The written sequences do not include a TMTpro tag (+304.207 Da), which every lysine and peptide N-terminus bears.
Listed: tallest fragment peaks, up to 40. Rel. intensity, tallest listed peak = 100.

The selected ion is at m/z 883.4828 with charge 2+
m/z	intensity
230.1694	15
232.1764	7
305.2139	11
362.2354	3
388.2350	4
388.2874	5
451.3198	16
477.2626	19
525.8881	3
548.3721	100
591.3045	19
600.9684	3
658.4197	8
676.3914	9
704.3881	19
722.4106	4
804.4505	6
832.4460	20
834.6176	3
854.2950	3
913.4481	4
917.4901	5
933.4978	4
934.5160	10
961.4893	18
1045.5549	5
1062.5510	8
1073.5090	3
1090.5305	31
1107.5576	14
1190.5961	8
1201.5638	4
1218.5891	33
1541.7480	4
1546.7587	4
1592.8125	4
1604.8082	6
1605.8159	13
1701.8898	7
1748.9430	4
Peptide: GDNLQEEQPK
Confidence: very high
Other contenders: nothing close
Molecular formula: C63[13C]14H126N16[15N]4O26
Calculated monoisotopic mass: 1764.9503 Da
Precursor mass error: +0.4 ppm
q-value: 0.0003
Source protein: Xin actin-binding repeat-containing protein 1 (Xirp1, O70373)
Organism: Mus musculus
Assignments: y1 = 451.3198, y2 = 548.3721, y5 = 934.5160, b1 = 362.2354, b2 = 477.2626, b3 = 591.3045, b4 = 704.3881, b5 = 832.4460, b6 = 961.4893, b7 = 1090.5305, b8 = 1218.5891, y3-H2O = 658.4197, y5-NH3 = 917.4901, y6-NH3 = 1045.5549, b7-NH3 = 1073.5090, b8-NH3 = 1201.5638, a4 = 676.3914, a5 = 804.4505, a6 = 933.4978, a8 = 1190.5961, intact tag = 305.2139

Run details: organism=Mus musculus. The sample: strain: C57BL/6J; genotype: wild type; mixed in run: ages 6, 15, 24 and 30 months. The digestion used trypsin. The experiment used Orbitrap Fusion Lumos as its mass spectrometer.